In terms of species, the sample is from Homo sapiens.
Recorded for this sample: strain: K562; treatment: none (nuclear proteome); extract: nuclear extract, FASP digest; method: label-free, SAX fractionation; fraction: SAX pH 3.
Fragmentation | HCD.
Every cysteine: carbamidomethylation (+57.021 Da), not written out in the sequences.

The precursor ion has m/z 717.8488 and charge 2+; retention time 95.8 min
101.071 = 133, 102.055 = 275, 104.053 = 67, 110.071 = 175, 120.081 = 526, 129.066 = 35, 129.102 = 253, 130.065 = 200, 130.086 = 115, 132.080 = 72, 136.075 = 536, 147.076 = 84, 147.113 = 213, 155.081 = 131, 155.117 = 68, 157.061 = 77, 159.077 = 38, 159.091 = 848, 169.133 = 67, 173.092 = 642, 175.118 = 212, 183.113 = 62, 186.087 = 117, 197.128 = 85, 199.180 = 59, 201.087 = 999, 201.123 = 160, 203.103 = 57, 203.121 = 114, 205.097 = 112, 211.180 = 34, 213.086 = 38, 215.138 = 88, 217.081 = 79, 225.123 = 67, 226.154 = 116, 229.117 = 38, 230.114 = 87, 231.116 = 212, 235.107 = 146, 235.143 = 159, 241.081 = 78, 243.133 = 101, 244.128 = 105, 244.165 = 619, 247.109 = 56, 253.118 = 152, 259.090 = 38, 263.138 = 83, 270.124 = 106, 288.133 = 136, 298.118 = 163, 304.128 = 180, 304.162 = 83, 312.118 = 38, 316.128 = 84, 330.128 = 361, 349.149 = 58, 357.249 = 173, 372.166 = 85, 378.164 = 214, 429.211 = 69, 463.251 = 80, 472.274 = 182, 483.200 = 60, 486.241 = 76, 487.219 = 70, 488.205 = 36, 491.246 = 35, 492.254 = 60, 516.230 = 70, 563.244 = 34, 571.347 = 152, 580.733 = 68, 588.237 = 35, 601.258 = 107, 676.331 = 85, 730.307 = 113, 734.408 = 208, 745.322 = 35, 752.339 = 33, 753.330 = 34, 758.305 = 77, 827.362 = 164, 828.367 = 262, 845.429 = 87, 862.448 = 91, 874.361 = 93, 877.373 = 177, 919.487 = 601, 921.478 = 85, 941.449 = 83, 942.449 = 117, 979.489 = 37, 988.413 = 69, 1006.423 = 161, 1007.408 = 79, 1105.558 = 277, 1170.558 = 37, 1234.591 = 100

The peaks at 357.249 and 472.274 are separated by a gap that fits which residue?
Observed difference: 115.025. Matching residue: aspartate (D). Residue mass: 115.027.

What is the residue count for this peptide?
Number of residues: 12.

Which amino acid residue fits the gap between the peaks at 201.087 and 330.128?
Taking the difference yields 129.041, in agreement with glutamate (E), residue mass 129.043.

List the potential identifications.
AEEWGQYVDLPK, probability 99%

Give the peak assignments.
101.071 (Q immonium); 102.055 (E immonium); 129.102 (y1-H2O); 130.086 (y1-NH3); 136.075 (Y immonium); 147.113 (y1); 159.091 (W immonium); 173.092 (a2); 186.087 (int. GQ); 201.087 (b2); 201.123 (int. DL-CO); 226.154 (y2-H2O); 229.117 (int. DL); 235.143 (int. YV-CO); 241.081 (int. EE-H2O); 244.165 (y2); 259.090 (int. EE); 263.138 (int. YV); 288.133 (int. EW-CO); 298.118 (int. EW-H2O); 312.118 (b3-H2O); 316.128 (int. EW); 330.128 (b3); 349.149 (int. GQY); 357.249 (y3); 372.166 (int. WGQ); 378.164 (int. YVD); 472.274 (y4); 491.246 (int. YVDL); 571.347 (y5); 734.408 (y6); 845.429 (y7-NH3); 919.487 (y8); 1105.558 (y9)

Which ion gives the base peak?
For m/z 201.087, the assignment is b2: the first 2 residues (AE), charge 1+.

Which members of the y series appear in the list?
y1, y2, y3, y4, y5, y6, y8 and y9.